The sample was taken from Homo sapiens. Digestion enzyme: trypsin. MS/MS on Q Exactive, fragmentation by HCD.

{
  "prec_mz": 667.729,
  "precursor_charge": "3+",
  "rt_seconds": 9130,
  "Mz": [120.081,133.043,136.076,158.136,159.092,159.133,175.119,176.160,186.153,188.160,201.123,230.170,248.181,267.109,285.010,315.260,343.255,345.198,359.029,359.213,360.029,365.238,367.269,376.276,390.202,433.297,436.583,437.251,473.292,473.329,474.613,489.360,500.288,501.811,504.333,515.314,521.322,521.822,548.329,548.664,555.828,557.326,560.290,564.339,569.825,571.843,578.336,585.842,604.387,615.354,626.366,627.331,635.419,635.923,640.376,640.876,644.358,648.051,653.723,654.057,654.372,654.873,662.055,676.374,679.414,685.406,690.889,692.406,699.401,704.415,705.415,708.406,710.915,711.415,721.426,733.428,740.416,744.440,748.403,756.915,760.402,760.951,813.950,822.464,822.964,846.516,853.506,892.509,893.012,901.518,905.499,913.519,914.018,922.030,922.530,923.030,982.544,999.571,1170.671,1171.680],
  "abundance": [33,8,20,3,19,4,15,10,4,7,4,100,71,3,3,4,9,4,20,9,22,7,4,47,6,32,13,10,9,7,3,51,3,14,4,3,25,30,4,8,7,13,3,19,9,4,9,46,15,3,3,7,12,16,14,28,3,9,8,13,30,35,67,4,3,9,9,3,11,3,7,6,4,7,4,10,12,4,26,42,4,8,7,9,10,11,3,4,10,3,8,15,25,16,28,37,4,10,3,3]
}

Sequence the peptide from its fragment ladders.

The precursor m/z of 667.729 at charge 3+ translates to a neutral mass of 2000.165 Da.

y series, C-terminal end first, starting from the mass of water plus a proton (19.018):
y1 376.276: +357.258 = K(+229.16)
y2 489.360: +113.084 = L/I
y3 604.387: +115.027 = D
y4 733.428: +129.041 = E
y5 846.516: +113.088 = L/I
Delta mass, final y ion to intact peptide (MH+): 1154.66 = unidentified residues

Here is the b series, read from the N-terminus and starting from a proton (1.007):
b1 359.213: +358.206 = E with the terminal +229.16
b2 515.314: +156.101 = R
b3 644.358: +129.044 = E
b? 999.571: +355.213 = unidentified residues

Joining the ladders at b 999.571 and y 846.516: 156.09 = R

That gives [TMT6plex]-ERE[355.213 Da]RLEDLK[TMT6plex]; these steps do not settle the rest. Mass does not tell L from I, so L stands for either.

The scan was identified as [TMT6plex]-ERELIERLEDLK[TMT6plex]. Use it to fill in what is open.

Gap 355.213 -> LIE (355.211)
Its calculated mass is 2000.167 Da, and the precursor gives 2000.165.

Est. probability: 0.99
Assignments: {"230.170": "tag ion", "359.213": "b1", "376.276": "y1", "489.360": "y2", "500.288": "b6++", "501.811": "y6++", "515.314": "b2", "548.329": "y11+++", "557.326": "y7-H2O++", "569.825": "b7-NH3++", "578.336": "b7++", "604.387": "y3", "626.366": "b8-NH3++", "627.331": "b3-NH3", "644.358": "b3", "662.055": "prec-NH3+++", "679.414": "y9++", "690.889": "b9-NH3++", "699.401": "b9++", "733.428": "y4", "740.416": "b4-NH3", "748.403": "b10-NH3++", "756.915": "b10++", "846.516": "y5", "853.506": "b5-NH3", "982.544": "b6-NH3", "999.571": "b6"}